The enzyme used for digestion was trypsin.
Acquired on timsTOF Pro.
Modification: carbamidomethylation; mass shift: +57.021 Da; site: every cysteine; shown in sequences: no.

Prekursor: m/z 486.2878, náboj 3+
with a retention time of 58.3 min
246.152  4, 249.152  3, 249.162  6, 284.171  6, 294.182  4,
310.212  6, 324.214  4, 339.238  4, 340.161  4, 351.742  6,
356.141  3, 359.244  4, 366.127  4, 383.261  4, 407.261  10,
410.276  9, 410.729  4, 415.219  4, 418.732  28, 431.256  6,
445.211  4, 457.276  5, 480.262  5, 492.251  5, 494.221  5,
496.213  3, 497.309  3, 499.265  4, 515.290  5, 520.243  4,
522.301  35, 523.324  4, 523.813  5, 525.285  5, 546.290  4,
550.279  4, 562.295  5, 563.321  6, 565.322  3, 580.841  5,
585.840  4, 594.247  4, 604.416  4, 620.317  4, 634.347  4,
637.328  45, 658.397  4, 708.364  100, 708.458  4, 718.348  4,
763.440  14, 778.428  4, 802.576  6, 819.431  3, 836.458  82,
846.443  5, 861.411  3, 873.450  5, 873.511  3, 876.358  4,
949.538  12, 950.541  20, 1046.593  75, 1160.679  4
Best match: TPVIPIKADYLAR (almost certain)
Molecular formula: C68H113N17O18
Calculated monoisotopic mass: 1455.8449 Da
Bonds covered: 7 of 12
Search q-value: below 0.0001
From protein: Vitellogenin domain-containing protein (LOC109050330, A0A8C1Z631)
Protein positions: 271-283
Order not fixed by the main ion series: T1-I4, Y10-L11, A12-R13
Peak annotations: {"y2": 246.152, "int(PVI)": 310.212, "int(PIK)": 339.238, "int(PVIP)": 407.261, "int(PIKA)": 410.276, "y7^2": 418.732, "y9-17^2": 515.290, "y4": 522.301, "y5": 637.328, "y6": 708.364, "y7-17": 819.431, "y7": 836.458, "y8": 949.538, "y9": 1046.593}